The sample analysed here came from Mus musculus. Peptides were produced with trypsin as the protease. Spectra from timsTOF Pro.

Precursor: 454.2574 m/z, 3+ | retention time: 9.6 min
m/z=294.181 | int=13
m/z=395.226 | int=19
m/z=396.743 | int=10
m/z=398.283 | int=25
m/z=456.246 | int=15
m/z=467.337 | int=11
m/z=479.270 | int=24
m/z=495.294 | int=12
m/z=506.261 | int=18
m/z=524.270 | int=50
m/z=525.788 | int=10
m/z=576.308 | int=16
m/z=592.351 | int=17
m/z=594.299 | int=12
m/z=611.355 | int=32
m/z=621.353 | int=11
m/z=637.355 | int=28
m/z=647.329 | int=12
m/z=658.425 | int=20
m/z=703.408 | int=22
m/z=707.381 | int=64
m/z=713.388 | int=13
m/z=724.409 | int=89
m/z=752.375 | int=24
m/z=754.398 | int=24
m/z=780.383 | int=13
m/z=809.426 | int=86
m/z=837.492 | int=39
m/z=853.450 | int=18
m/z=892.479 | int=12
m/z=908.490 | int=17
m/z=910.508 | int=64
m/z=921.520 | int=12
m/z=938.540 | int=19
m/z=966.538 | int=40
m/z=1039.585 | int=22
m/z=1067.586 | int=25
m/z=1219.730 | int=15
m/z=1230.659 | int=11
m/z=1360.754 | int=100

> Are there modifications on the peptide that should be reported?
No, none.

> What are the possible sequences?
IRKPNDIETFK, 0.99

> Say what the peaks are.
y2 = 294.181; y3 = 395.226; b3 = 398.283; y4-H2O = 506.261; y4 = 524.270; b9-NH3++ = 525.788; b5-NH3 = 592.351; y5 = 637.355; b6-NH3 = 707.381; b6 = 724.409; y6 = 752.375; b7 = 837.492; a8 = 938.540; b8 = 966.538; a9 = 1039.585; b9 = 1067.586; y10-NH3 = 1230.659; parent = 1360.754

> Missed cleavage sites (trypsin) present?
1 missed: after R2.

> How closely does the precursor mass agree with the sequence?
Theoretical m/z = 454.2576, thus error = -0.5 ppm.